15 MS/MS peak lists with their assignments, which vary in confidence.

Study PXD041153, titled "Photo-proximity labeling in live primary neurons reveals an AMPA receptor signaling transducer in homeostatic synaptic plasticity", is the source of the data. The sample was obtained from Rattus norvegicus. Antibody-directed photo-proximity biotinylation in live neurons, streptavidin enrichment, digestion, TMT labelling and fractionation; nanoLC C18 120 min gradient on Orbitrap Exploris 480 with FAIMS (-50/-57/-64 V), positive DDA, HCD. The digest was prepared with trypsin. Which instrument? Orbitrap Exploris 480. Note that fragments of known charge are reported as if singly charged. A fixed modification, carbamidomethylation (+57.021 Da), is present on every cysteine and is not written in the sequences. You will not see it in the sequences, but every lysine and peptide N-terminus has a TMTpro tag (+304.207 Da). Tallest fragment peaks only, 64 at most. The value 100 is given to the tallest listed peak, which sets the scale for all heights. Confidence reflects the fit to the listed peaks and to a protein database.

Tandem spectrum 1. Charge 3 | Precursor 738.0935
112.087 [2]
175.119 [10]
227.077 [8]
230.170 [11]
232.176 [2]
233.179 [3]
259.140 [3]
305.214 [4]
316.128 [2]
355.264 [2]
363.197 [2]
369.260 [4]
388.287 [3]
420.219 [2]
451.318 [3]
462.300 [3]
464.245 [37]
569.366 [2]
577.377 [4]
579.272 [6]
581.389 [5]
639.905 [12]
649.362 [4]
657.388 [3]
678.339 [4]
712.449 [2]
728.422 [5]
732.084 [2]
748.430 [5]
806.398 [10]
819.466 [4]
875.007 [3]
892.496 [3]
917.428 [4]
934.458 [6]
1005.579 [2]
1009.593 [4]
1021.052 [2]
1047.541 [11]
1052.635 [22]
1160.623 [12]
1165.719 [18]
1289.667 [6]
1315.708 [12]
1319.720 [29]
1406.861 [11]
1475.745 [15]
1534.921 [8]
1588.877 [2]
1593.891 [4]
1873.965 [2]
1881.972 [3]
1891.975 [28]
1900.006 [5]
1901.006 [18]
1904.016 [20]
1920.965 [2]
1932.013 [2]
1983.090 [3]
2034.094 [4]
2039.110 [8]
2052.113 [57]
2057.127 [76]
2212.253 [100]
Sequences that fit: {"KWELLQQVDTSTR": "99%"}
Chemical formula: C86[13C]14H164N22[15N]4O29
Matched intensity: 47%
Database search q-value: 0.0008
Precursor neutral mass: 2211.259 Da
Identified fragments:
* 112.087 = imm R-NH3
* 175.119 = y1+
* 259.140 = y2-NH3+
* 305.214 = whole tag
* 363.197 = y3+
* 369.260 = b1++
* 462.300 = b2++
* 464.245 = y4+
* 579.272 = y5+
* 639.905 = b5++
* 678.339 = y6+
* 732.084 = precursor-H2O+++
* 806.398 = y7+
* 875.007 = b9++
* 917.428 = y8-NH3+
* 934.458 = y8+
* 1047.541 = y9+
* 1052.635 = b3+
* 1160.623 = y10+
* 1165.719 = b4+
* 1289.667 = y11+
* 1406.861 = b6+
* 1475.745 = y12+
* 1534.921 = b7+
* 2212.253 = precursor+

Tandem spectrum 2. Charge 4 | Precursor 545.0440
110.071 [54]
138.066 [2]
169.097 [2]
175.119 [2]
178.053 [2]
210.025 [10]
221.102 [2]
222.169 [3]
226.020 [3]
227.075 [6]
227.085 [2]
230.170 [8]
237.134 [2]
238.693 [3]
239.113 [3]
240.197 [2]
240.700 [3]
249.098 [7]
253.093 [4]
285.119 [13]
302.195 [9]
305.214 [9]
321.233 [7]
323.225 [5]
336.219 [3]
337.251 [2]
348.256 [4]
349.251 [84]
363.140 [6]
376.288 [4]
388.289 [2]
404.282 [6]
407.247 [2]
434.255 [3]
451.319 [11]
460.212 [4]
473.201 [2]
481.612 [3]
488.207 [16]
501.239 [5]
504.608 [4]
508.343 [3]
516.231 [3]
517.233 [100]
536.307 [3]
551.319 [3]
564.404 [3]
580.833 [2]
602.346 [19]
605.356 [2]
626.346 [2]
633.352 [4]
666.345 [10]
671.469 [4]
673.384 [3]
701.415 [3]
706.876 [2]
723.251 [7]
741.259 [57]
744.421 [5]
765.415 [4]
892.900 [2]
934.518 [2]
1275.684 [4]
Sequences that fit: {"VM[Oxidation]DVHDGKVVSTHE": "90%"}
Chemical formula: C81[13C]14H155N21[15N]4O30S
Matched intensity: 24%
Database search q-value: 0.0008
Precursor neutral mass: 2176.147 Da
Identified fragments:
* 110.071 = imm H
* 285.119 = y2+
* 305.214 = whole tag
* 376.288 = a1+
* 404.282 = b1+
* 473.201 = y4+
* 504.608 = y11+++
* 551.319 = b2+
* 580.833 = y8++
* 602.346 = b3-CH4SO+
* 666.345 = b3+
* 701.415 = b4-CH4SO+
* 706.876 = y10++
* 765.415 = b4+
* 1275.684 = y9+

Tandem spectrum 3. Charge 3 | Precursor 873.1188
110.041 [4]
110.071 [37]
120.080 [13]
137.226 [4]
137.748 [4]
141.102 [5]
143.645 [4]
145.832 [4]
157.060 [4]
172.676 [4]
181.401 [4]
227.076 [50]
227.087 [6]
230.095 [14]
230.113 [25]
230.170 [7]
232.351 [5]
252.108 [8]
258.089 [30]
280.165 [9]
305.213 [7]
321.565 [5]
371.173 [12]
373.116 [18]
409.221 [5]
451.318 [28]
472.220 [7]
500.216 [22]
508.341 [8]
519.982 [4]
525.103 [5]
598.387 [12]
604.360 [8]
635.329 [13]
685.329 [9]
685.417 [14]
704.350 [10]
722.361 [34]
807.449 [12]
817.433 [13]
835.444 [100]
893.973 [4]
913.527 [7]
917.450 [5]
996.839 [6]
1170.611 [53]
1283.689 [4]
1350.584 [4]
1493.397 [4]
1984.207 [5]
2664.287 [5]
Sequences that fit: {"SGADSLPCLELPCDLSFK": "99%"}
Chemical formula: C102[13C]14H187N23[15N]4O36S2
Matched intensity: 61%
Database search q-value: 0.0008
Source protein: Reticulon-4 (Rtn4, Q9JK11)
Precursor neutral mass: 2616.335 Da
Identified fragments:
* 120.080 = imm F
* 230.095 = internal PC-CO
* 258.089 = internal PC
* 305.213 = whole tag
* 371.173 = internal LPC
* 373.116 = internal PCD
* 451.318 = y1+
* 500.216 = internal PCLE
* 598.387 = y2+
* 635.329 = b4+
* 685.417 = y3+
* 704.350 = b5-H2O+
* 722.361 = b5+
* 807.449 = a6+
* 817.433 = b6-H2O+
* 835.444 = b6+
* 913.527 = y5+
* 1170.611 = y7+
* 1283.689 = y8+

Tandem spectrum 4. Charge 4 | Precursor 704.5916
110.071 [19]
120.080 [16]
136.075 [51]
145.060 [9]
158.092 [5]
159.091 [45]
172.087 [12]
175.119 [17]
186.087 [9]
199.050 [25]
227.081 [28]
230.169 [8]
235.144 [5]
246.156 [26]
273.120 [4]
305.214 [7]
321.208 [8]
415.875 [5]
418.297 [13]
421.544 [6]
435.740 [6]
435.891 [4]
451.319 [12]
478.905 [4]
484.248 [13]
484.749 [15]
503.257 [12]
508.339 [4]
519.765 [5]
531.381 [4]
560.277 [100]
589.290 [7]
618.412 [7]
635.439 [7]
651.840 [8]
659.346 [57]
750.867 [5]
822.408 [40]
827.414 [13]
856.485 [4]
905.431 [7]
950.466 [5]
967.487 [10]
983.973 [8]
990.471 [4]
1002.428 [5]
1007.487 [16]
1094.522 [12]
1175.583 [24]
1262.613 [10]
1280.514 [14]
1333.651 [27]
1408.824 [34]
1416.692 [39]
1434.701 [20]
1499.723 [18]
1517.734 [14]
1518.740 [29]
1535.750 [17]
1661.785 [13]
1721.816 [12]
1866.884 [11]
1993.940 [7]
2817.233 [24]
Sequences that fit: {"N[Deamidated]NYRNAHSATTWSGQYVGGAEAR": "45%", "NNYRN[Deamidated]AHSATTWSGQYVGGAEAR": "40%", "NN[Deamidated]YRNAHSATTWSGQYVGGAEAR": "10%", "NNYR[Deamidated]NAHSATTWSGQYVGGAEAR": "5%"}
These differ only in where the modification sits.
Source protein: Streptavidin (P22629)
Precursor neutral mass: 2814.337 Da
Identified fragments, assuming the first:
* 110.071 = imm H
* 136.075 = imm Y
* 145.060 = internal SG
* 158.092 = y1-NH3+
* 159.091 = imm W
* 175.119 = y1+
* 186.087 = internal NA
* 246.156 = y2+
* 273.120 = internal SGQ
* 305.214 = whole tag
* 421.544 = b8+++
* 478.905 = b10+++
* 484.248 = b5++
* 484.749 = b5++ M+1
* 503.257 = y5+
* 519.765 = b6++
* 560.277 = y6+
* 659.346 = y7+
* 822.408 = y8+
* 950.466 = y9+
* 967.487 = b5+
* 1007.487 = y10+
* 1094.522 = y11+
* 1175.583 = b7+
* 1262.613 = b8+
* 1333.651 = b9+
* 1416.692 = b10-H2O+
* 1434.701 = b10+
* 1517.734 = b11-H2O+
* 1535.750 = b11+
* 1721.816 = b12+
* 1993.940 = b15+

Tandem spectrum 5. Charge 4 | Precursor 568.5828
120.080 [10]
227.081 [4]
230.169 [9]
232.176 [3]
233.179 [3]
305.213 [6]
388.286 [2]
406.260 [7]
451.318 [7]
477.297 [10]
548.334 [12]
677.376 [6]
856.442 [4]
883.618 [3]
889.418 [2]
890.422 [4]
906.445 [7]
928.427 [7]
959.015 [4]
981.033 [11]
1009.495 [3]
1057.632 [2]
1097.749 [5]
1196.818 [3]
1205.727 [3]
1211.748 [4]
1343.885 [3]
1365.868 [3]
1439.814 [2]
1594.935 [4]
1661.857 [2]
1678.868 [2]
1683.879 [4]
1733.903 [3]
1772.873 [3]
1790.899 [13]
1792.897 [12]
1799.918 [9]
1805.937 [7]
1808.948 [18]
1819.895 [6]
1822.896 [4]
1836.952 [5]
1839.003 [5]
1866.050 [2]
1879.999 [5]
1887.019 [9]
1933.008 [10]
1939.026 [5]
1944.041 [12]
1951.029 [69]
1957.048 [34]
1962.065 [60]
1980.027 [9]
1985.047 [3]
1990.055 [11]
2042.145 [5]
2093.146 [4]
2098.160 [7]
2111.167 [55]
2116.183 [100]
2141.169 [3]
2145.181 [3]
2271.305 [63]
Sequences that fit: {"TAAENDFVTLKK and a sodium ion in place of a proton (+21.982 Da), position not fixed by the fragments": "40%"}
Precursor neutral mass: 2270.302 Da
Identified fragments:
* 120.080 = imm F
* 305.213 = whole tag
* 406.260 = b1+
* 451.318 = y1+
* 477.297 = b2+
* 548.334 = b3+
* 677.376 = b4+
* 883.618 = y2+
* 928.427 = b6+
* 1097.749 = y4+
* 1196.818 = y5+
* 1343.885 = y6+
* 1594.935 = y8+
* 1866.050 = y11+
* 2271.305 = precursor+

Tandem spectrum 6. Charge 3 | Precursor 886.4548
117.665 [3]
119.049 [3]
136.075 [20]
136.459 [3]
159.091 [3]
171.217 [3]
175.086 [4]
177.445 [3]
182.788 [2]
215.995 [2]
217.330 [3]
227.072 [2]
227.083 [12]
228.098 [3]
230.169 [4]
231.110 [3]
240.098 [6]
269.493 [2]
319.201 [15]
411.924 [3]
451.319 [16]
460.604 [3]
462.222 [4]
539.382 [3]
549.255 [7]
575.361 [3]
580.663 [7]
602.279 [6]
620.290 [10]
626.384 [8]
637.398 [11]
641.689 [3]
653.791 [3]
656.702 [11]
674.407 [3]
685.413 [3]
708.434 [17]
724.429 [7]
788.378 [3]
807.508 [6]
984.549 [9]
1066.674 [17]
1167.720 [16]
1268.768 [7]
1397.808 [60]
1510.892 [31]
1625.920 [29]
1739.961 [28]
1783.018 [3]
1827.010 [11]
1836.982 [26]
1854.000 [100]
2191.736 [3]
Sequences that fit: {"SKELTTEIDSNIEQMSSH": "55%"}
Precursor neutral mass: 2656.343 Da
Identified fragments:
* 575.361 = b5-H2O++
* 1066.674 = b4+
* 1167.720 = b5+
* 1268.768 = b6+
* 1397.808 = b7+
* 1510.892 = b8+
* 1625.920 = b9+
* 1827.010 = b11+

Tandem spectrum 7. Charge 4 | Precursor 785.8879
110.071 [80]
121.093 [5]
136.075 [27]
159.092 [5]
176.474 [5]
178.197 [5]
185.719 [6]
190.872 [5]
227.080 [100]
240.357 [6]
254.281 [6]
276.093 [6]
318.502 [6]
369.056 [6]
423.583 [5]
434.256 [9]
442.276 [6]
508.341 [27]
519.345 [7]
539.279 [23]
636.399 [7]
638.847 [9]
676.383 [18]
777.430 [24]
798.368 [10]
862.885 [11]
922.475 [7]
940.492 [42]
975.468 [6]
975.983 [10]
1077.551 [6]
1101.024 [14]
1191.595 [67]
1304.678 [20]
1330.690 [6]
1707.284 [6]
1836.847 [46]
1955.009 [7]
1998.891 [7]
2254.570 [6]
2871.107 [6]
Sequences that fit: {"EIETYHNLLEGGQEDFESSGAGK with a sodium ion in place of a proton (+21.982 Da); the site is not settled": "40%"}
Precursor neutral mass: 3139.522 Da
Identified fragments:
* 110.071 = imm H
* 136.075 = imm Y
* 434.256 = b1+
* 508.341 = y2+
* 519.345 = a2+
* 539.279 = b6++
* 636.399 = y4+
* 676.383 = b3+
* 777.430 = b4+
* 922.475 = b5-H2O+
* 940.492 = b5+
* 975.468 = y16++
* 1077.551 = b6+
* 1101.024 = y18++
* 1191.595 = b7+
* 1304.678 = b8+
* 1836.847 = y15+

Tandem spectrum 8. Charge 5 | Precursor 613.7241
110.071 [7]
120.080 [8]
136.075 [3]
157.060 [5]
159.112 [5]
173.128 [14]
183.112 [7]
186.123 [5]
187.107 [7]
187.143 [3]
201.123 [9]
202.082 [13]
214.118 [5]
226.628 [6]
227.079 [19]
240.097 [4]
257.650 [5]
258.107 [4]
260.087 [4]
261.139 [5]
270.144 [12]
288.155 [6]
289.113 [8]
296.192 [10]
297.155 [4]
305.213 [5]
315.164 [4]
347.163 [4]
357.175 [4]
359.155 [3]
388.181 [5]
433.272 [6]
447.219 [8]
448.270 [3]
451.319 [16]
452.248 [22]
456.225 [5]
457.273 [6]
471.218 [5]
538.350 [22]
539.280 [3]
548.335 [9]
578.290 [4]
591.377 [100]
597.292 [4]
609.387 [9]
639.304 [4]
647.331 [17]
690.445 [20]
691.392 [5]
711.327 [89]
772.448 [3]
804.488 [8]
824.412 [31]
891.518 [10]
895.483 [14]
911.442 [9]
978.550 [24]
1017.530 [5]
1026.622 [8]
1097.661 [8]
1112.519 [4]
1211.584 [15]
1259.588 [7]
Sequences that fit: unassigned
Precursor neutral mass: 3063.584 Da

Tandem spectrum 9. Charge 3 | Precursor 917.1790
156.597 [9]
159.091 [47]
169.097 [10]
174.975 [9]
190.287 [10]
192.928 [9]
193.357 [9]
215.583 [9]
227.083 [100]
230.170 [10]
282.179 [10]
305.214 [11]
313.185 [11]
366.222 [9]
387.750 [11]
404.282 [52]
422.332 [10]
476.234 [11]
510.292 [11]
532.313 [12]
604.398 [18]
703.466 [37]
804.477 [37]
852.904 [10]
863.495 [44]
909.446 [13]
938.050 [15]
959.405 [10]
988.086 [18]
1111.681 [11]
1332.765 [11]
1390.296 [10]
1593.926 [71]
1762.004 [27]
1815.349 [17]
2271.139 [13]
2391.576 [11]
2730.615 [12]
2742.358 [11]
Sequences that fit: {"VLSVCPSNKPAIVEAGGMQAL": "90%"}
Chemical formula: C108[13C]14H207N27[15N]4O35S2
Matched intensity: 40%
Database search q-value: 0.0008
Source protein: Junction plakoglobin (Jup, Q6P0K8)
Precursor neutral mass: 2748.515 Da
Identified fragments:
* 282.179 = internal PAI
* 305.214 = whole tag
* 313.185 = y3-H2O+
* 404.282 = b1+
* 510.292 = internal PAIVE
* 604.398 = b3+
* 703.466 = b4+
* 863.495 = b5+
* 938.050 = b12++
* 1593.926 = b9+
* 1762.004 = b11+

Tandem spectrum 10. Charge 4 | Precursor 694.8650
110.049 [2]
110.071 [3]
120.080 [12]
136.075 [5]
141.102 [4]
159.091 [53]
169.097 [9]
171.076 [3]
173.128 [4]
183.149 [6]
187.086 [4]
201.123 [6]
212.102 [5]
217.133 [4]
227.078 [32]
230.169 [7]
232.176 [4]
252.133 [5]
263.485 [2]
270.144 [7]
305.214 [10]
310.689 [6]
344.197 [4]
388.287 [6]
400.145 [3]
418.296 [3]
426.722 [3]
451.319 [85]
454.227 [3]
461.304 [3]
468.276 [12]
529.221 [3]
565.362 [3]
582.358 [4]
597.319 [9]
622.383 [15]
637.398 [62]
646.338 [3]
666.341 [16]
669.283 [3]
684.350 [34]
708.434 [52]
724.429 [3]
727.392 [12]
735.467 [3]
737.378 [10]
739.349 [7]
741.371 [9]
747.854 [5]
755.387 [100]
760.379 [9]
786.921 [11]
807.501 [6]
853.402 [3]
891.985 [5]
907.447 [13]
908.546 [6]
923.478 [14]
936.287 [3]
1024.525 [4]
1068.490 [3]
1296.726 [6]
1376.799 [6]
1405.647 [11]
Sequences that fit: no peptide assigned
Precursor neutral mass: 2775.431 Da

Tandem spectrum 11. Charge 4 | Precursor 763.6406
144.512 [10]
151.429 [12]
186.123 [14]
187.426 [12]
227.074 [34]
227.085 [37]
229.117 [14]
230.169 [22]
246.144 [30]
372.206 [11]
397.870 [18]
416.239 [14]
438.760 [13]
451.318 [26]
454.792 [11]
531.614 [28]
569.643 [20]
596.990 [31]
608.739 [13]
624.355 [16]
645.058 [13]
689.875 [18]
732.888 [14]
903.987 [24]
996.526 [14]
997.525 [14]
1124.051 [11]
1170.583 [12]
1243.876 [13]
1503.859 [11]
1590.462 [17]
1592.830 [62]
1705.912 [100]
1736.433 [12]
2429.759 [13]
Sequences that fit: {"NHKEEMSQLTGQNSGDVNVEIN": "90%"}
Chemical formula: C114[13C]14H209N33[15N]4O46S
Matched intensity: 41%
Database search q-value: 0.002
Source protein: Keratin, type I cytoskeletal 9 (KRT9, P35527)
Precursor neutral mass: 3050.533 Da
Identified fragments:
* 229.117 = y2-NH3+
* 246.144 = y2+
* 416.239 = b5+++
* 531.614 = b8+++
* 732.888 = b7++
* 903.987 = b10++
* 996.526 = b12++
* 1592.830 = b8+
* 1705.912 = b9+

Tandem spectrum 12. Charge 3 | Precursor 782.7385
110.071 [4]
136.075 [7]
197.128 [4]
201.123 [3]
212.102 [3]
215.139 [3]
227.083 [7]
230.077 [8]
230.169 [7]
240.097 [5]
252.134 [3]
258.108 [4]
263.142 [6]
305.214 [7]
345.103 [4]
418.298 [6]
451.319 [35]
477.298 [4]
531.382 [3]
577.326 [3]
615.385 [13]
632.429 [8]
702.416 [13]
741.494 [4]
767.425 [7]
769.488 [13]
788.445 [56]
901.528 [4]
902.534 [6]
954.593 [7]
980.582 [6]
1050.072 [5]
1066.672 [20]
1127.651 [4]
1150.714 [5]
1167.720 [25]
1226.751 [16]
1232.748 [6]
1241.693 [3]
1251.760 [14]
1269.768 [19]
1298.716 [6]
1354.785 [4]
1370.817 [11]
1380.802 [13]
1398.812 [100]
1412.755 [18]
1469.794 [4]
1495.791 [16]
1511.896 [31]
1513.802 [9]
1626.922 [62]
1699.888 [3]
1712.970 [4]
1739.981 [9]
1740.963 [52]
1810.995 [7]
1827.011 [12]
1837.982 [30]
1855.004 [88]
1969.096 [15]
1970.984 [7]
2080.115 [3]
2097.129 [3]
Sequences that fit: {"IITHPNFNGNTLDNDIML": "99%"}
Chemical formula: C97[13C]7H165N25[15N]2O32S
Matched intensity: 14%
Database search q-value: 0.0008
Source protein: Trypsin (P00761)
Precursor neutral mass: 2345.194 Da
Identified fragments:
* 110.071 = imm H
* 263.142 = y2+
* 305.214 = whole tag
* 345.103 = internal DND
* 418.298 = b1+
* 531.382 = b2+
* 632.429 = b3+
* 741.494 = a4+
* 769.488 = b4+
* 980.582 = b6+
* 1127.651 = b7+
* 1241.693 = b8+
* 1298.716 = b9+
* 1412.755 = b10+
* 1495.791 = b11-H2O+
* 1513.802 = b11+
* 1970.984 = b15+

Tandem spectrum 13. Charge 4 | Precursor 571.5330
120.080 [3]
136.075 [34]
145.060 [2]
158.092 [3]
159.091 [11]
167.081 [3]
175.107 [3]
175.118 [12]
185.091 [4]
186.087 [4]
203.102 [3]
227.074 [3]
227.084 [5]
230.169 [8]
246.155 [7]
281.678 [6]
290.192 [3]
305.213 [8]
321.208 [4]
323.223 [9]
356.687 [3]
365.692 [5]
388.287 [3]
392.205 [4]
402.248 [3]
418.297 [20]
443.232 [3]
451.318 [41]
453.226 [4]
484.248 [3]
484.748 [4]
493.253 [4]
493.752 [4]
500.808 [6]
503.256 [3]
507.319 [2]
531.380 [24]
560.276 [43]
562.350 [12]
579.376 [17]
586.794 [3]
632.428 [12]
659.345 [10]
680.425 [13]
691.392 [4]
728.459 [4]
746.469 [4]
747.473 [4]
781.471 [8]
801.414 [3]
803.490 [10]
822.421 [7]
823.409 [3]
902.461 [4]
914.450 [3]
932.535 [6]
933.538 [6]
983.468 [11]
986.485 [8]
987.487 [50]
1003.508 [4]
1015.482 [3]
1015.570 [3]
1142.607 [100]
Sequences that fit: {"NAH[Oxidation]SATTWSGQYVGGAEAR": "70%"}
Precursor neutral mass: 2282.103 Da
Identified fragments:
* 136.075 = imm Y
* 158.092 = y1-NH3+
* 159.091 = imm W
* 175.118 = y1+
* 186.087 = internal GGA
* 246.155 = y2+
* 305.213 = whole tag
* 356.687 = b4-H2O++
* 365.692 = b4++
* 392.205 = b5-H2O++
* 493.253 = b7-H2O++
* 493.752 = b7-H2O++ M+1
* 503.256 = y5+
* 560.276 = y6+
* 659.345 = y7+
* 801.414 = b5+
* 902.461 = b6+
* 986.485 = b7-NH3+
* 1003.508 = b7+

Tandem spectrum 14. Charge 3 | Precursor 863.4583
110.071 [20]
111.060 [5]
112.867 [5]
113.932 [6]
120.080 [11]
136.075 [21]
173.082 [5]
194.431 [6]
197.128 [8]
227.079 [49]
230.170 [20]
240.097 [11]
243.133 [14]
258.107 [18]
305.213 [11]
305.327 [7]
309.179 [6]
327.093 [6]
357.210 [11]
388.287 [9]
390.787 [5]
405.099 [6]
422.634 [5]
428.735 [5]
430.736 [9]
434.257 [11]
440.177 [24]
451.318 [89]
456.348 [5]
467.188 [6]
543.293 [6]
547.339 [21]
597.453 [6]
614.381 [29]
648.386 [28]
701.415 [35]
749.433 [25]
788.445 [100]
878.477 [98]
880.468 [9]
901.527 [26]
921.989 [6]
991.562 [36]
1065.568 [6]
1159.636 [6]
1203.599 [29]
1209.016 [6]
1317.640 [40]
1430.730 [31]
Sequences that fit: {"ELTTEIDN[Ammonia-loss]NIEQISSYK": "65%", "ELTTEIDNN[Ammonia-loss]IEQISSYK": "10%"}
These differ only in where the modification sits.
Precursor neutral mass: 2587.353 Da
Identified fragments, assuming the first:
* 136.075 = imm Y
* 240.097 = internal EQ-H2O
* 243.133 = internal EI
* 258.107 = internal EQ
* 305.213 = whole tag
* 327.093 = internal DN[Ammonia-loss]N
* 434.257 = b1+
* 440.177 = internal IDN[Ammonia-loss]N
* 451.318 = y1+
* 547.339 = b2+
* 614.381 = y2+
* 648.386 = b3+
* 701.415 = y3+
* 749.433 = b4+
* 788.445 = y4+
* 878.477 = b5+
* 901.527 = y5+
* 991.562 = b6+
* 1203.599 = b8+
* 1317.640 = b9+
* 1430.730 = b10+

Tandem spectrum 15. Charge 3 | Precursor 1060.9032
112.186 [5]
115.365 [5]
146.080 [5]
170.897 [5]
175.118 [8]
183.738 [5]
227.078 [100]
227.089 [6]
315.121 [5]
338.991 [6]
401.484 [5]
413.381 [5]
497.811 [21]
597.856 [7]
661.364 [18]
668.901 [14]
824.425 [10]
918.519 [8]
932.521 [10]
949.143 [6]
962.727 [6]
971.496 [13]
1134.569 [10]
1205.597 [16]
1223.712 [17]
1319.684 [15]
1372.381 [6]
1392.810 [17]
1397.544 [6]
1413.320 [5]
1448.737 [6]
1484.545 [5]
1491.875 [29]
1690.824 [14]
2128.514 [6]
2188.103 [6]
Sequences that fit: {"QKEPMIGVNQELAYFYPELFR": "90%"}
Chemical formula: C136[13C]14H228N30[15N]4O39S
Matched intensity: 30%
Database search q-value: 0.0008
Source protein: Alpha-S1-casein (CSN1S1, P02662)
Precursor neutral mass: 3179.688 Da
Identified fragments:
* 175.118 = y1+
* 497.811 = b3++
* 661.364 = y5+
* 824.425 = y6+
* 971.496 = y7+
* 1205.597 = y9+
* 1392.810 = b7+
* 1491.875 = b8+